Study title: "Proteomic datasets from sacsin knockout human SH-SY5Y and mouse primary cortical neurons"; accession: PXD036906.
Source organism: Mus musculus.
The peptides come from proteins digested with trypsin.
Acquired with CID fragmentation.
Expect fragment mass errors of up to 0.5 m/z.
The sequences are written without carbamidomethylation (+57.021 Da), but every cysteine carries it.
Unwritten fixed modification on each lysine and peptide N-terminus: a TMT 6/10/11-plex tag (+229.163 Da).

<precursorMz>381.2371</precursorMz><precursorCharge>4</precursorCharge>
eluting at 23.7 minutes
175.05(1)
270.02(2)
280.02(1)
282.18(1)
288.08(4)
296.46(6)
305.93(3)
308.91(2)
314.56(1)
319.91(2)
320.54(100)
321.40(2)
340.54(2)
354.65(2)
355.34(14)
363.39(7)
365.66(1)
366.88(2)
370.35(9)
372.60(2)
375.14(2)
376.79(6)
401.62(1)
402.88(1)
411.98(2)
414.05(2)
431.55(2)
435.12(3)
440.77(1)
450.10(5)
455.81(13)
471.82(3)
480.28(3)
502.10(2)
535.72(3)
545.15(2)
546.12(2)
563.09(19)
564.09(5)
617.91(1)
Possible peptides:
* RKTDQFLR | 0.95
Modifications: only the fixed ones; Theoretical neutral mass: 1520.9193 Da; Mass error: +0.0 ppm; Explained intensity: 55%; Backbone bonds with an ion: 3 of 7; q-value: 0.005; Organism: Mus musculus; Neutral mass: 1520.919 Da; Order taken from the database: R1-D4, L7-R8
Fragment annotation: 288.08: y2, 320.54: b4^3+, 435.12: y3, 480.28: b4^2+, 563.09: y4, 564.09: y4 iso1